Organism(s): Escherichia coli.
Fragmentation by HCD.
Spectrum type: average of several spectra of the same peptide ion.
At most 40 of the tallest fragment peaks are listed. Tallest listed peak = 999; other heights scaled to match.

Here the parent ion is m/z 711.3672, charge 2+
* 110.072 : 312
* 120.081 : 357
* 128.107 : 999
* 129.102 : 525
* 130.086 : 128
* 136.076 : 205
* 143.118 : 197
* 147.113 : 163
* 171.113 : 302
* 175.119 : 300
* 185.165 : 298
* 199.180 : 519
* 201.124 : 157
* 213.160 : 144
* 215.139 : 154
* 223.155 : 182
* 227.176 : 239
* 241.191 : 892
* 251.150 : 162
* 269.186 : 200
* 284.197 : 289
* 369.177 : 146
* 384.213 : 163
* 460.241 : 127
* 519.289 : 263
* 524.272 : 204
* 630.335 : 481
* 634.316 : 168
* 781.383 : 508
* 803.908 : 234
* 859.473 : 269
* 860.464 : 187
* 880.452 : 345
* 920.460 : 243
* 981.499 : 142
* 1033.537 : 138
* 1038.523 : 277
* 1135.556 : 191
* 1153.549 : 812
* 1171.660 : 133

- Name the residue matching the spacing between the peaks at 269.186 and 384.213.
  The spacing comes out at 115.027. That corresponds to aspartate (D), residue mass 115.027.

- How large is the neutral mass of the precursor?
  The calculation (m/z − 1.00728) × 2 returns 1420.720 Da.

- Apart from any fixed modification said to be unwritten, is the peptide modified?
  Yes: acetylation on the N-terminus.

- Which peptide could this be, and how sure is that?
  (ac)-LIDGTVFDSSVAR
Confidence: near certain, 99%

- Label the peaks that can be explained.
  imm. F at 120.081; a1 at 128.107; int VA-CO at 143.118; int VA at 171.113; y1 at 175.119; int TV at 201.124; a2 at 241.191; b2 at 269.186; b3 at 384.213; y5 at 519.289; b5-H2O at 524.272; y6 at 634.316; y7 at 781.383; y8 at 880.452; y9 at 981.499; y10 at 1038.523; y11 at 1153.549

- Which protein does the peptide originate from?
  FKBP-type 22 kDa peptidyl-prolyl cis-trans isomerase (fklB, P0A9L3), residues 131 to 143.

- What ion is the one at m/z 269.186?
  m/z 269.186 corresponds to b2, i.e. the first 2 residues (LI), charge 1+.

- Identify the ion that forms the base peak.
  For m/z 128.107, the assignment is a1: the first residue (L), charge 1+, minus CO.